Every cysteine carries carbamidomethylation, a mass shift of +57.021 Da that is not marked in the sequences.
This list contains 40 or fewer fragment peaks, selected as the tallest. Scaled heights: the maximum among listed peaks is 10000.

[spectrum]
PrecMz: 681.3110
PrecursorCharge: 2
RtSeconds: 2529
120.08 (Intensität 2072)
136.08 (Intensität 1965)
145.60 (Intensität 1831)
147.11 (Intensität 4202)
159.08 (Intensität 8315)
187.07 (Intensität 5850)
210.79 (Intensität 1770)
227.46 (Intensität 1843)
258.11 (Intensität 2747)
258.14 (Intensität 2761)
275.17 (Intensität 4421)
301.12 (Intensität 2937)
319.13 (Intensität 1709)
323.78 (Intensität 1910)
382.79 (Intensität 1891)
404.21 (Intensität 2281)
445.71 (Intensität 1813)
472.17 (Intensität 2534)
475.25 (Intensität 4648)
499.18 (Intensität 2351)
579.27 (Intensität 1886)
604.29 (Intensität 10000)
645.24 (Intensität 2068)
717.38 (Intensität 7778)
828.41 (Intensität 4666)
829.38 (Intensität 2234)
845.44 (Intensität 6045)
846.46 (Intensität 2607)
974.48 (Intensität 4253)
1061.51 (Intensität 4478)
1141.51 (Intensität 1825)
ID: DANSEQIEAEQK - 99%
Modifications: none; Formula: C54H88N16O25; Calculated mass: 1360.6107 Da; Precursor mass error: -2.4 ppm; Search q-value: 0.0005; Protein match: DNA, SC005 (AO090005000386, Q2USK9); Taxon: Aspergillus oryzae; Peptide ends: one end was not made by the enzyme
Annotated peaks: 147.11 is y1; 159.08 is a2; 187.07 is b2; 258.11 is int(EQ); 258.14 is y2-NH3; 275.17 is y2; 301.12 is b3; 404.21 is y3; 475.25 is y4; 499.18 is b5-H2O; 579.27 is y10-H2O(2+); 604.29 is y5; 645.24 is b6; 717.38 is y6; 828.41 is y7-NH3; 845.44 is y7; 974.48 is y8; 1061.51 is y9

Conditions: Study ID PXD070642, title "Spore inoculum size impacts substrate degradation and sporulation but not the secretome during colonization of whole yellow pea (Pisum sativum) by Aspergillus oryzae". Species listed for the study: Lathyrus oleraceus and Aspergillus oryzae RIB40. The sample: material: aqueous extract of colonized pea; time: 7 days; medium: whole yellow pea (solid-state fermentation). The protease used was trypsin. Measured on Orbitrap Exploris 480.